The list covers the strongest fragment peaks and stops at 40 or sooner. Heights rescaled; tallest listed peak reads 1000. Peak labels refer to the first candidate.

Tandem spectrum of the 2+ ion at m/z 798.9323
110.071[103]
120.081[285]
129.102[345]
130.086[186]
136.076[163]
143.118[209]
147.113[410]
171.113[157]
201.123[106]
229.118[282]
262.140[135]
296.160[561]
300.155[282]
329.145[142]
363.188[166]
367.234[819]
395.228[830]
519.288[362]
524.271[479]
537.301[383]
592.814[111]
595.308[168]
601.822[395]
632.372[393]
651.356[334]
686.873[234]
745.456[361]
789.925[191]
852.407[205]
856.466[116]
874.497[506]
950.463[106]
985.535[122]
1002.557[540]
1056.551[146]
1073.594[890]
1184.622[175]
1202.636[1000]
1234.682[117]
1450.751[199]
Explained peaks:
129.102: y_1-H2O
130.086: y_1-NH3
143.118: internal-AV-CO
147.113: y_1
171.113: internal-AV
201.123: internal-VE-CO
229.118: internal-VE
262.140: y_2
296.160: b_3
300.155: internal-AVE
329.145: internal-EAQ
363.188: y_3
367.234: a_4
395.228: b_4
519.288: y_4
524.271: b_5
537.301: y_9^2
592.814: y_10-H2O^2
595.308: b_6
601.822: y_10^2
632.372: y_5
651.356: y_11^2
686.873: y_12^2
745.456: y_6
789.925: parent-H2O^2
852.407: b_8
874.497: y_7
985.535: y_8-NH3
1002.557: y_8
1073.594: y_9
1184.622: y_10-H2O
1202.636: y_10
1234.682: b_11
1450.751: b_13
ID: (pyro)-QIAVEAQEILRTDK
Assignment confidence: secure
Close rivals: n/a
Modified residues: cyclisation to pyroglutamate on the N-terminus | Elemental formula: C69H117N19O24 | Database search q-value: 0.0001 | Species: Homo sapiens

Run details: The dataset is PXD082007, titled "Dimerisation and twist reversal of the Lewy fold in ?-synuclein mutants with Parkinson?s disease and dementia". Material from Homo sapiens was analysed. Experimental condition: material: brain; extract: sarkosyl-insoluble fraction; method: label-free LC-MS/MS, Q Exactive Plus. Digestion was done with trypsin. For these spectra the fragmentation method was HCD.